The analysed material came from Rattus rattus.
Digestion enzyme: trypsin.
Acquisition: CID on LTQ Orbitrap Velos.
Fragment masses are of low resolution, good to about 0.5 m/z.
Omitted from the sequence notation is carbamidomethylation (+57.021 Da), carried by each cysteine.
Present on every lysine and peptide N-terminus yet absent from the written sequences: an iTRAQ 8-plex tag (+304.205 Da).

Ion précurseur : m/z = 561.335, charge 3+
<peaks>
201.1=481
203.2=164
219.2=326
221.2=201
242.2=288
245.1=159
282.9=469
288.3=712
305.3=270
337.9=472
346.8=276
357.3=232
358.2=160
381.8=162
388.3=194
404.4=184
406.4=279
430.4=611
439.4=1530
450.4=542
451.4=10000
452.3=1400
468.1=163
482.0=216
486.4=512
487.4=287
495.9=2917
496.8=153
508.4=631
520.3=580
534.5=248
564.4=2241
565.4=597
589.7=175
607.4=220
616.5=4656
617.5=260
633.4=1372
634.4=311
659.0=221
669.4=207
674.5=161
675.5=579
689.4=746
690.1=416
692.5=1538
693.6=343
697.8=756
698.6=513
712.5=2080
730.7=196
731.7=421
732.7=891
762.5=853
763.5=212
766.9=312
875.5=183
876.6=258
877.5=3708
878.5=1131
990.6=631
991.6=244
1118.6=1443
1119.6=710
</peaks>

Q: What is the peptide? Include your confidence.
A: TNIEDLQIK
P(correct): 99%
Runners-up: none in contention

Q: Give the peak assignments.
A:
451.4 → y1 +K
564.4 → y2 +I
282.9 → y2++
692.5 → y3 +Q
346.8 → y3++
406.4 → b1 +T
520.3 → b2 +N
633.4 → b3 +I
762.5 → b4 +E
877.5 → b5 +D
439.4 → b5++
990.6 → b6 +L
495.9 → b6++
1118.6 → b7 +Q
616.5 → b8++ +I
675.5 → y3-NH3
607.4 → b8-H2O++
452.3 → y1 13C
565.4 → y2 13C
634.4 → b3 13C
693.6 → y3 13C
763.5 → b4 13C
878.5 → b5 13C
991.6 → b6 13C
1119.6 → b7 13C

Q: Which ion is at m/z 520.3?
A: What appears at m/z 520.3 is b2, namely the first 2 residues (TN), charge 1+.

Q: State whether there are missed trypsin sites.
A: Missed sites: 0.